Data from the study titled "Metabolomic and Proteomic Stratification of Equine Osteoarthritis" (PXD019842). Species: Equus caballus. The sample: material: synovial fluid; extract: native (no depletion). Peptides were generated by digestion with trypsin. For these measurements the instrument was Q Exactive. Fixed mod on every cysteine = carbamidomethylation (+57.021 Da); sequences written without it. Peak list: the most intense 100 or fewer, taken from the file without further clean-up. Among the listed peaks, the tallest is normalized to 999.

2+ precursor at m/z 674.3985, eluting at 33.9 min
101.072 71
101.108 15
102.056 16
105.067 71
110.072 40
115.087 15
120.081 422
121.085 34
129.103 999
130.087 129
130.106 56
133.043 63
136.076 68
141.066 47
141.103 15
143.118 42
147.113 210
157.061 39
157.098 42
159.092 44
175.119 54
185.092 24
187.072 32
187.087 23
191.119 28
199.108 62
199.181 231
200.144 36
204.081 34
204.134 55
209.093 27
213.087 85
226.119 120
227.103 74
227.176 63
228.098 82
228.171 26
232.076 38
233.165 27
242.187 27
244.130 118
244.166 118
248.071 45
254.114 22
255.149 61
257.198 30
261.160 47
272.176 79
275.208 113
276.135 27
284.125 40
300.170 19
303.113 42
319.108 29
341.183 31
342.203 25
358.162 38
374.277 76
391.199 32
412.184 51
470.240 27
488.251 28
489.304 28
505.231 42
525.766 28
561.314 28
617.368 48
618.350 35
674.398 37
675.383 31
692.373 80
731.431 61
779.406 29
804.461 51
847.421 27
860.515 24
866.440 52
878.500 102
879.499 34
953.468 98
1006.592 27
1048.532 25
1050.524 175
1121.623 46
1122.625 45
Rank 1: LLDKFLEDVKK
Reliability: firm, 99%
Other contenders: none close
Chemical formula: C63H106N14O18
Monoisotopic mass: 1346.7810 Da
Precursor mass error: +1.1 ppm
Cleavages seen: 9 of 10
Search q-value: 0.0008
What each peak is: 101.108 Imm-K | 102.056 Imm-E | 120.081 Imm-F | 121.085 Imm-F isotope | 129.103 y1-H2O | 130.087 y1-NH3 | 130.106 y1-H2O isotope | 147.113 y1 | 199.181 a2 | 227.176 b2 | 257.198 y2-H2O | 275.208 y2 | 342.203 b3 | 358.162 internal-LED | 374.277 y3 | 391.199 internal-DKF | 489.304 y4 | 505.231 internal-FLED | 561.314 y9++ | 617.368 b5 | 618.350 y5 | 674.398 prec++ | 731.431 y6 | 878.500 y7 | 879.499 y7 isotope | 1006.592 y8 | 1121.623 y9 | 1122.625 y9 isotope
Looks chimeric with: WLPSSSPVTGYR [z=2] - 175.119 y1 | 300.170 b2 | 692.373 y6 | 779.406 y7 | 866.440 y8 | 953.468 y9 | 1050.524 y10